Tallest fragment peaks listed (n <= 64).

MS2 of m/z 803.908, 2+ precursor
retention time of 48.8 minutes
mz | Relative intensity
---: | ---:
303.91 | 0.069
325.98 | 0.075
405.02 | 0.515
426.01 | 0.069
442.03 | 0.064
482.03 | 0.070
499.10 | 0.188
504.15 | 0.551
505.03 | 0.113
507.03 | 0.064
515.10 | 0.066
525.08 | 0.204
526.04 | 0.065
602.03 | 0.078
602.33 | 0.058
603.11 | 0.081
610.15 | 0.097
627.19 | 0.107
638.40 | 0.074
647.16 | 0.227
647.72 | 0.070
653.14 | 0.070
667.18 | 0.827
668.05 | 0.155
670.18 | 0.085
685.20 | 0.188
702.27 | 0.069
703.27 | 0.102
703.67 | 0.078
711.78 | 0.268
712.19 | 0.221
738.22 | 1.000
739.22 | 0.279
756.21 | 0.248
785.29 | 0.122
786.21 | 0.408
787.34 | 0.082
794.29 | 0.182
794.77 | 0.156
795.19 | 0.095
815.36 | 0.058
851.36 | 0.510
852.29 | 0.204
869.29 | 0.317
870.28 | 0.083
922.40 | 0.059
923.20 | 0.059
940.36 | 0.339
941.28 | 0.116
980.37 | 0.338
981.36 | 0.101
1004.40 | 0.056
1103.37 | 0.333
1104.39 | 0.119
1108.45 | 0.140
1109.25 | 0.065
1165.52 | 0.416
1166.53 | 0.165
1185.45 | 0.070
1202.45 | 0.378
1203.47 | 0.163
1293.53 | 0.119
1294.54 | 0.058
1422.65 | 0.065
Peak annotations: y2 303.91 | y3 405.02 | y4 504.15 | y5 667.18 | y6 738.22 | y7 851.36 | y7^2 426.01 | y8 980.37 | y9 1108.45 | y10 1165.52 | y11 1293.53 | y11^2 647.16 | y12 1422.65 | y12^2 711.78 | b4 442.03 | b5 499.10 | b6 627.19 | b7 756.21 | b8 869.29 | b9 940.36 | b10 1103.37 | b11 1202.45 | b5-NH3 482.03 | b6-NH3 610.15 | b9-H2O 922.40 | b9-NH3 923.20 | b11-NH3 1185.45 | prec-H2O^2 794.77 | y4+i 505.03 | y5+i 668.05 | b8+i 870.28 | b9+i 941.28 | y8+i 981.36 | b10+i 1104.39 | y9+i 1109.25 | y10+i 1166.53 | b11+i 1203.47 | y11+i 1294.54
Candidates: {"AIEQGQEIAYVTER": "high"}
Formula: C69H111N19O25
Monoisotopic mass: 1605.7999 Da
Explained intensity: 74%
Observed mass: 1605.801 Da
Residues whose order the peaks leave open: A1-I2, E13-R14

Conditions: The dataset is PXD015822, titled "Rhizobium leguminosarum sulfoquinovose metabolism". The sample analysed here came from Rhizobium cf. leguminosarum. Sample conditions: material: whole cell lysate; treatment: sulfoquinovose. Protease: trypsin. Which instrument and fragmentation? LTQ Orbitrap Elite and CID. Expect fragment mass errors of up to 0.5 m/z.